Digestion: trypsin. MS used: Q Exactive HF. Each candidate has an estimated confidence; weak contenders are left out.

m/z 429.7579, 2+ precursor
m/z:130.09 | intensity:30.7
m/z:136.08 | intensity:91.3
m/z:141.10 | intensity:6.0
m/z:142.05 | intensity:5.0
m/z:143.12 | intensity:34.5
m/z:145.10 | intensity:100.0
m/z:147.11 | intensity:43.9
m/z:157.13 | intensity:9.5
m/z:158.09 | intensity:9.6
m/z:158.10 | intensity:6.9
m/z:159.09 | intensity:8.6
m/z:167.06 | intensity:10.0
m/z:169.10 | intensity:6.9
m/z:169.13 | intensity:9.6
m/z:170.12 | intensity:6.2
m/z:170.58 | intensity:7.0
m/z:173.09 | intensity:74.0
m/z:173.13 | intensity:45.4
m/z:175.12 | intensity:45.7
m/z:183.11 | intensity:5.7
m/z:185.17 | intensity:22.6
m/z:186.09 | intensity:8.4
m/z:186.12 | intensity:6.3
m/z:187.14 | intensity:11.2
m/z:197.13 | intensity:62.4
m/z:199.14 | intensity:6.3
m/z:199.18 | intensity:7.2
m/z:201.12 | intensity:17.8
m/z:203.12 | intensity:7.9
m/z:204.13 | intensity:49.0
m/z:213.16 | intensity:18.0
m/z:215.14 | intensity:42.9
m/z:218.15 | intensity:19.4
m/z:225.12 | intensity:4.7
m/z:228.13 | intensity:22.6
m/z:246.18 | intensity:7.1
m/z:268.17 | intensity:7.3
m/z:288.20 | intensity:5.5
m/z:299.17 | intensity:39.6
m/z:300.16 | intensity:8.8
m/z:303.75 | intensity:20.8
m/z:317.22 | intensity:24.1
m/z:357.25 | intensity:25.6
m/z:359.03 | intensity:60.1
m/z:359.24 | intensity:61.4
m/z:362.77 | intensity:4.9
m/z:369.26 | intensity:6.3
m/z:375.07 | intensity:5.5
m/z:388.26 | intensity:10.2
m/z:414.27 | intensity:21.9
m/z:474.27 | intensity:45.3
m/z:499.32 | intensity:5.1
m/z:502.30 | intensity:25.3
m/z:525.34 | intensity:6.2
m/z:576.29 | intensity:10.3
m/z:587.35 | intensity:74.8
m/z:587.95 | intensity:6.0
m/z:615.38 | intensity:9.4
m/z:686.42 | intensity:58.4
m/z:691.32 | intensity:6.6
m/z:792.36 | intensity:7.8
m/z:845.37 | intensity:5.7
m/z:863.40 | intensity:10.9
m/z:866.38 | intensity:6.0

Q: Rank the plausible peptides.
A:
#1 TAVLDAIR, 99%

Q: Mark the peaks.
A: 145.10 (a2) | 158.09 (y1-NH3) | 173.09 (b2) | 175.12 (y1) | 288.20 (y2) | 300.16 (internal LDA) | 359.24 (y3) | 474.27 (y4) | 587.35 (y5) | 686.42 (y6)
Looks chimeric with: LSIIATDHTYR/3 at m/z 430.57, with 201.12 (b2) | 576.29 (y4) | 691.32 (y5) | 792.36 (y6) | 863.40 (y7)